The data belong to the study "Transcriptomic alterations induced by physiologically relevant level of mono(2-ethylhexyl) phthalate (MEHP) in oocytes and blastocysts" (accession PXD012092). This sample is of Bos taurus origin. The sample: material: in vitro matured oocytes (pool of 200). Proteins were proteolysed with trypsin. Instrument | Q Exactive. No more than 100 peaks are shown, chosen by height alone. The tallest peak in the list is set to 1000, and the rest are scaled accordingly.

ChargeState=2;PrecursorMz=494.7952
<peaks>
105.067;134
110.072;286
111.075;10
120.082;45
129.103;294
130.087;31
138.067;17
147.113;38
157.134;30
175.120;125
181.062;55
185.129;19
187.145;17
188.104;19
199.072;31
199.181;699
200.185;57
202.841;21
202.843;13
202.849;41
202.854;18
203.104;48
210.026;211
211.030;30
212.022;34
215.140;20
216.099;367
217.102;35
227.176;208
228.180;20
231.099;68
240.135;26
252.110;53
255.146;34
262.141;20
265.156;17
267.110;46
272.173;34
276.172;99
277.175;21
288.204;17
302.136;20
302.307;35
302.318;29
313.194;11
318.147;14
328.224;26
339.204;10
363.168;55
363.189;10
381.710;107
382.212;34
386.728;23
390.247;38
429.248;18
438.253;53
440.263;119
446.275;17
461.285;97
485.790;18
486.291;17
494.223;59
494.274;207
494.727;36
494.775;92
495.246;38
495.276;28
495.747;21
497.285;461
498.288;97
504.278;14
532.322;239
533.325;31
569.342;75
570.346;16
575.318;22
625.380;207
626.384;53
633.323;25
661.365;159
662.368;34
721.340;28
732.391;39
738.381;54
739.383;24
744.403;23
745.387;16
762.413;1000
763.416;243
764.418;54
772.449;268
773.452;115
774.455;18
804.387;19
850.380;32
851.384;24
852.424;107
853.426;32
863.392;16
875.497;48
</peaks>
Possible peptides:
  LITEAASKR	firm, 99%
Mods: none; Chemical formula: C42H77N13O14; Error: +4.6 ppm; Bonds covered: 7 of 8; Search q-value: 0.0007; Protein: Isocitrate dehydrogenase [NAD] subunit alpha, mitochondrial (IDH3A, P41563); Protein positions: 170-178; Taxon: Bos taurus
Labelled peaks:
762.413	y7+
199.181	a2+
763.416	y7+ M+1
532.322	y5+
227.176	b2+
661.365	y6+
175.120	y1+
381.710	y7++
461.285	y4+
231.099	internal TE
200.185	a2+ M+1
764.418	y7+ M+2
438.253	y8++
875.497	y8+
203.104	internal TE-CO
390.247	y3+
662.368	y6+ M+1
382.212	y7++ M+1
533.325	y5+ M+1
328.224	b3+
744.403	y7-H2O+
302.136	internal TEA
215.140	internal IT
228.180	b2+ M+1
485.790	prec-H2O++
429.248	y8-H2O++
486.291	prec-H2O++ M+1
187.145	internal IT-CO
745.387	y7-NH3+